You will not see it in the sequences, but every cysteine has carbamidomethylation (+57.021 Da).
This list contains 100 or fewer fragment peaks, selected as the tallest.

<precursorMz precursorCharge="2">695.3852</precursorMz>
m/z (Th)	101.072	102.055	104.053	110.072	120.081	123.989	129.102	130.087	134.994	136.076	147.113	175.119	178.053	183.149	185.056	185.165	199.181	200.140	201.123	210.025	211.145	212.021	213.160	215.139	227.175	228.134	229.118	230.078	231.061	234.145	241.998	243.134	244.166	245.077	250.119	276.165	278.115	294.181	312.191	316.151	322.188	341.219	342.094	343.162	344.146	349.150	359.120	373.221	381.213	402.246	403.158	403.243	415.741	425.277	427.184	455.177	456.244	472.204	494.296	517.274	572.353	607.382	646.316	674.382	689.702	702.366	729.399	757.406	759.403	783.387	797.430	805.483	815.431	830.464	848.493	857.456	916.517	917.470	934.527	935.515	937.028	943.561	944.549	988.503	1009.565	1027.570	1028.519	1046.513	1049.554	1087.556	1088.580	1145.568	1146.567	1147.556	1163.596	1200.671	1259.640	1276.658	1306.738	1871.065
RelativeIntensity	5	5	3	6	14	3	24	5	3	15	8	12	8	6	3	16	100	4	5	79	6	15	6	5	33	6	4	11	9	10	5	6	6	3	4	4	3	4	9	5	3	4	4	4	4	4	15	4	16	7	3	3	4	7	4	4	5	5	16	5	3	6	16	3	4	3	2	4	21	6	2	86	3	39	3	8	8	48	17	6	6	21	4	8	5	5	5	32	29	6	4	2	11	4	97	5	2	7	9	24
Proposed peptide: IINDEPTLLFSK
Confidence: confident, 99%
Modified residues: none; Share of listed intensity explained: 49%; Bond coverage: 9 of 11; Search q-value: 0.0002; Source protein: COP9 signalosome complex subunit 6 (ACA1_113780, L8H4A1); Position in protein: 160-171; Species: Acanthamoeba castellanii; Observed mass: 1388.756 Da
Fragment ions:
147.11 → y1 +K
234.15 → y2 +S
381.21 → y3 +F
494.30 → y4 +L
607.38 → y5 +L
805.48 → y7 +PT
403.24 → y7++
934.53 → y8 +E
1049.55 → y9 +D
1163.60 → y10 +N
227.18 → b2 +II
341.22 → b3 +N
456.24 → b4 +D
783.39 → b7 +EPT
1009.57 → b9 +LL
129.10 → y1-H2O
130.09 → y1-NH3
916.52 → y8-H2O
1146.57 → y10-NH3
1259.64 → y11-NH3
199.18 → a2
200.14 → internal IN-CO
215.14 → internal TL
228.13 → internal IN
230.08 → internal ND
245.08 → internal DE
294.18 → internal PTL-H2O
312.19 → internal PTL
343.16 → internal IND
359.12 → internal NDE
425.28 → internal PTLL
472.20 → internal INDE
102.06 → immonium E
120.08 → immonium F

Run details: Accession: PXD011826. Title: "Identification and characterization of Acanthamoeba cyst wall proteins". Organism(s): Acanthamoeba castellanii str. Neff. Experimental condition: strain: Neff; material: purified mature cyst walls. Protease for the digest: trypsin.